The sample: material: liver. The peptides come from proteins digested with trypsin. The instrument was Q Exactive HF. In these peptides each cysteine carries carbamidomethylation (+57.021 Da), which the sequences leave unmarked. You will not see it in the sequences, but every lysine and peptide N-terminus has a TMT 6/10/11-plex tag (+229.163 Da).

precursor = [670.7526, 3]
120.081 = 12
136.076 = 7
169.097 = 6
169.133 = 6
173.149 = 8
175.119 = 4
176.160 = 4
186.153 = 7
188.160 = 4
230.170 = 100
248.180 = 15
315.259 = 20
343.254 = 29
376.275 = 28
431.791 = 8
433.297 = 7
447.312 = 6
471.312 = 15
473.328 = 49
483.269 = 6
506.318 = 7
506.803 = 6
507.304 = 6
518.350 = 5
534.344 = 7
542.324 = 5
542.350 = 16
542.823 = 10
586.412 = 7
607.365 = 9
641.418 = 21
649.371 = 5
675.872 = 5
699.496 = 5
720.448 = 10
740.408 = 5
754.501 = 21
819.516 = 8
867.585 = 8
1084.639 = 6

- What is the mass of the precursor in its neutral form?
  The value is 2009.236 Da, the product of (m/z − 1.00728) and 3.

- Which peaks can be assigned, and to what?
  cleaved tag	230.170
b1	343.254
y1	376.275
a1	315.259
b4	720.448
b3	607.365
y3(2+)	431.791
b5	819.516
imm. Y	136.076
b2	506.318

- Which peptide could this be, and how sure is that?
  LYTLVITDKEK [95%]

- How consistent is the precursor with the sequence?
  With a calculated m/z of 670.7533, the error comes to -1.1 ppm.